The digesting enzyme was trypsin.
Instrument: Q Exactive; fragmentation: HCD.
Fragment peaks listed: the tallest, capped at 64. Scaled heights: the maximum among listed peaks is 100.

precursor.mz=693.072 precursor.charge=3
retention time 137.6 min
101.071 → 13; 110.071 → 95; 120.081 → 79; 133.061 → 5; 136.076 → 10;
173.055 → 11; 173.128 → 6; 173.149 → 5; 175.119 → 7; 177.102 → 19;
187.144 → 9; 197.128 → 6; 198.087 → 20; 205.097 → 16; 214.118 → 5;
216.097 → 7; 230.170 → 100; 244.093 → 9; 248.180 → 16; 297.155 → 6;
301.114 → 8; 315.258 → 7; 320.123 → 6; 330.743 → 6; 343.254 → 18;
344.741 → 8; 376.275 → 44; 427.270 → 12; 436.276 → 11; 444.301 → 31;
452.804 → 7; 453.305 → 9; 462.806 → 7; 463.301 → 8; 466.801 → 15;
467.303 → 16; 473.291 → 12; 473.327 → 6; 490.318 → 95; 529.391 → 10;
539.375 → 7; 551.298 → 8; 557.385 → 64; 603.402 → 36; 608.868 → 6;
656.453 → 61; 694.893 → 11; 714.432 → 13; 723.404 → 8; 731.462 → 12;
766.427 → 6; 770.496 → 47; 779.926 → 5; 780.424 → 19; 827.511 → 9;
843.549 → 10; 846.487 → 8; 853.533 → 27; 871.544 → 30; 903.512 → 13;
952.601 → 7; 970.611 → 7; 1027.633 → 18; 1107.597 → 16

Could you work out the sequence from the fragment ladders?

Converting the precursor at m/z 693.072 (3+) to neutral mass gives 2076.194 Da.

y ladder as read from the C-terminus, with water plus a proton (19.018) as the base:
y1 376.275: +357.257 = K(+229.16)
y2 490.318: +114.043 = N
y3 603.402: +113.084 = L/I
y4 731.462: +128.060 = Q
y5 846.487: +115.025 = D
y6 903.512: +57.025 = G
y8 1107.597: +204.085 = perhaps F + G (order unknown)
From the last y ion up to MH+: 969.60 = a stretch of undetermined residues

Reading the b ions from the N-terminus, with a proton (1.007) as the start:
b1 343.254: +342.247 = L/I with the terminal +229.16
b2 444.301: +101.047 = T
b3 557.385: +113.084 = L/I
b4 656.453: +99.068 = V
b5 770.496: +114.043 = N
b6 871.544: +101.048 = T
b7 970.611: +99.067 = V
b8 1027.633: +57.022 = G

Given the precursor mass, the b ion at 1027.633 and the y ion at 903.512 break bonds that are 147.06 apart: F

For the matched peptide, (+229.16)-LTIVNTVGFGDQINK(+229.16), the calculated mass is 2076.198 Da. Telling L from I takes more than these masses.

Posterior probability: 99%
What each peak is: 376.275 y1 +K(+229.16); 490.318 y2 +N; 603.402 y3 +I; 731.462 y4 +Q; 846.487 y5 +D; 903.512 y6 +G; 1107.597 y8 +GF; 343.254 b1 +(+229.16)-L; 444.301 b2 +T; 557.385 b3 +I; 656.453 b4 +V; 770.496 b5 +N; 871.544 b6 +T; 970.611 b7 +V; 1027.633 b8 +G; 473.291 y2-NH3; 714.432 y4-NH3; 539.375 b3-H2O; 853.533 b6-H2O; 952.601 b7-H2O; 315.258 a1; 529.391 a3; 843.549 a6; 173.055 GD internal; 177.102 GF-CO internal; 198.087 NT-H2O internal; 205.097 GF internal; 214.118 VN internal; 216.097 NT internal; 244.093 DQ internal; 301.114 GDQ internal; 320.123 FGD internal; 101.071 immonium Q; 120.081 immonium F; 230.170 intact tag